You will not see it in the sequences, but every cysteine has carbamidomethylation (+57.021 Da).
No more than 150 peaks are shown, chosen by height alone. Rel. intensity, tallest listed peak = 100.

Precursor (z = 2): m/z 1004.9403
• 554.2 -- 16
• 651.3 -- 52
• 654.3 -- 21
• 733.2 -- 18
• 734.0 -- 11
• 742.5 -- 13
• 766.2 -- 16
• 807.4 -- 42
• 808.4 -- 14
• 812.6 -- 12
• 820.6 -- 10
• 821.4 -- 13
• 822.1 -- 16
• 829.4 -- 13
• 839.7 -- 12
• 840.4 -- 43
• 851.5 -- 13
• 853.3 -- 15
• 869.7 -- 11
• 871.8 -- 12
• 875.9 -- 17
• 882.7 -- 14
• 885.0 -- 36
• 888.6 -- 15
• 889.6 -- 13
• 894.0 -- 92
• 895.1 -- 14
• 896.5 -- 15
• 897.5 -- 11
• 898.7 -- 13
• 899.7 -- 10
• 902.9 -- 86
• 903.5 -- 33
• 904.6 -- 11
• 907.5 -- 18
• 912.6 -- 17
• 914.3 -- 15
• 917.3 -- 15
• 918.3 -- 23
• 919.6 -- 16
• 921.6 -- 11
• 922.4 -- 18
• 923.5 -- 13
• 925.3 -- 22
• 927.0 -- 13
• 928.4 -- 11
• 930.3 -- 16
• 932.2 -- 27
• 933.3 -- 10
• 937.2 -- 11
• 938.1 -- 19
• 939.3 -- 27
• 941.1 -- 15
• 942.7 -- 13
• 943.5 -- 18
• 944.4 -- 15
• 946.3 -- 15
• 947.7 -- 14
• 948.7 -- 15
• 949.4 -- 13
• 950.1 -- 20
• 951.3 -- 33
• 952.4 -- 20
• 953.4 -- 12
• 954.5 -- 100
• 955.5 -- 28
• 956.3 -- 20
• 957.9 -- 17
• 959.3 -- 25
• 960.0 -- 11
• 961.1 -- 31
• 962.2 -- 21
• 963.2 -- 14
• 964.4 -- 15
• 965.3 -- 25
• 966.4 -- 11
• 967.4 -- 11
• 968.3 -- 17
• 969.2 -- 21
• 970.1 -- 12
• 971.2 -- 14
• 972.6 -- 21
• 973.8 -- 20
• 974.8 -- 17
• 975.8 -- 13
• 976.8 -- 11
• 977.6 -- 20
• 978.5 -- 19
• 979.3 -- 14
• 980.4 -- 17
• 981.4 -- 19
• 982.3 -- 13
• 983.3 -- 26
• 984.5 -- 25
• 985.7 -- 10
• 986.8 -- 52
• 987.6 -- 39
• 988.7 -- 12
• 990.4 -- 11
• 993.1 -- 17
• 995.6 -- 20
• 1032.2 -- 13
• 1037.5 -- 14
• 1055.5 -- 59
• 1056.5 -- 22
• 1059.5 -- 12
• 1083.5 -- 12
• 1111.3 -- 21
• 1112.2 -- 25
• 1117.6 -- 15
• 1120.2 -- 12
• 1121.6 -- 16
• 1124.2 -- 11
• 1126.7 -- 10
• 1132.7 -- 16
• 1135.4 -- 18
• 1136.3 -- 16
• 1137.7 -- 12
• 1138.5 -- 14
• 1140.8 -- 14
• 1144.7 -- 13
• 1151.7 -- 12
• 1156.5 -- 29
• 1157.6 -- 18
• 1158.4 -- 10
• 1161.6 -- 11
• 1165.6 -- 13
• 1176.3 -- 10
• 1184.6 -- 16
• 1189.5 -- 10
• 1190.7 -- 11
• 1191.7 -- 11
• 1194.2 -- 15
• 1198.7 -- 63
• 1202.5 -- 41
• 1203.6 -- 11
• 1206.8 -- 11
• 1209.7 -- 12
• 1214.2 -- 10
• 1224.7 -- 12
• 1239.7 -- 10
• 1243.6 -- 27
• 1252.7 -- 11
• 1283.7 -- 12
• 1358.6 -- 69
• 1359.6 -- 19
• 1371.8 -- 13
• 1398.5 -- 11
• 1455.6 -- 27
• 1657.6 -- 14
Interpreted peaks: 651.3 (y5), 766.2 (y6 +D), 853.3 (y7 +S), 1202.5 (y10 +FTT), 807.4 (b8), 1156.5 (b11 +FTT), 1243.6 (b12 +S), 1358.6 (b13 +D), 1657.6 (b16 +PDS), 902.9 (b17²⁺ +F), 1037.5 (b10-H2O), 1138.5 (b11-H2O), 554.2 (y4 or b5), 954.5 (b9 or y8), 1055.5 (y9 or b10), 1455.6 (y13 or b14), 808.4 (b8 13C), 1157.6 (b11 13C), 1203.6 (y10 13C), 1359.6 (b13 13C)
Ranked matches:
1. HDPGFGPVFTTSDPDSFW | very strong
PTMs: none
Species: Homo sapiens
Precursor neutral mass: 2007.866 Da
Residues the ladder does not order: H1-V8, F9-T11, P14-S16

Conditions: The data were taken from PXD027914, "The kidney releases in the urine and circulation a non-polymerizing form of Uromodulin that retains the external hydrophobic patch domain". The sample derives from Homo sapiens. Protein cleavage by chymotrypsin. Fragmentation: CID. Fragment tolerance: 0.5 m/z.